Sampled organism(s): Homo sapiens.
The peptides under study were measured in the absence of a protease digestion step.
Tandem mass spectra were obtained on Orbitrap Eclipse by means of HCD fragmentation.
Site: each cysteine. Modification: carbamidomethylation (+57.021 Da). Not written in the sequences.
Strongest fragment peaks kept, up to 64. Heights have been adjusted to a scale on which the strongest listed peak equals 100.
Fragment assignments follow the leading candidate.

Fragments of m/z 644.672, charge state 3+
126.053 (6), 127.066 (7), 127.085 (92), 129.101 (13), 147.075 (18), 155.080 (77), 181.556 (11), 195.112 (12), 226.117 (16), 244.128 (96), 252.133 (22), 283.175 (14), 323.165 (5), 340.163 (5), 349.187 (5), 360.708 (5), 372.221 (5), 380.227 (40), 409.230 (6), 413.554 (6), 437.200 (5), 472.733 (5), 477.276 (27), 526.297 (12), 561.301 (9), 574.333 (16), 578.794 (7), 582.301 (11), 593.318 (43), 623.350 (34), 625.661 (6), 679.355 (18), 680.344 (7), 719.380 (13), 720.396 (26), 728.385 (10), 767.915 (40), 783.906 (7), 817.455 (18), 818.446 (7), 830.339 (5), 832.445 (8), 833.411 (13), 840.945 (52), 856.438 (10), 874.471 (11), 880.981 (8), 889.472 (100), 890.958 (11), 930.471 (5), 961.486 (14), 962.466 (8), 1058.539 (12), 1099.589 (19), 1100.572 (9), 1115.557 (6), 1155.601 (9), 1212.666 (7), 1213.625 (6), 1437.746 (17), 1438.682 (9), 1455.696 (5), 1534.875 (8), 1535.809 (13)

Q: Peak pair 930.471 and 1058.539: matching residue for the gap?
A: Gap 128.068: glutamine (Q), residue mass 128.059.

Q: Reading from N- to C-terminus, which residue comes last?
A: Glutamine, symbol Q.

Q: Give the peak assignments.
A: 127.085 a2, 147.075 y1, 155.080 b2, 195.112 internal PP, 226.117 y2-H2O, 244.128 y2, 252.133 b3, 283.175 internal PGK, 349.187 b4, 360.708 y7(2+), 372.221 y3, 380.227 internal PPGK, 409.230 y8(2+), 526.297 y5, 574.333 internal PPPPGK, 582.301 internal PQGGNK, 593.318 y18(3+), 623.350 y6, 625.661 y19(3+), 720.396 y7, 728.385 y15(2+), 783.906 y16-NH3(2+), 817.455 y8, 832.445 y17-NH3(2+), 833.411 b9, 840.945 y17(2+), 874.471 y9, 889.472 y18(2+), 930.471 b10, 1058.539 b11, 1099.589 y11, 1115.557 b12

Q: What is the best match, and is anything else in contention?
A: {"GPPPQGGNKPQGPPPPGKPQ": 0.98}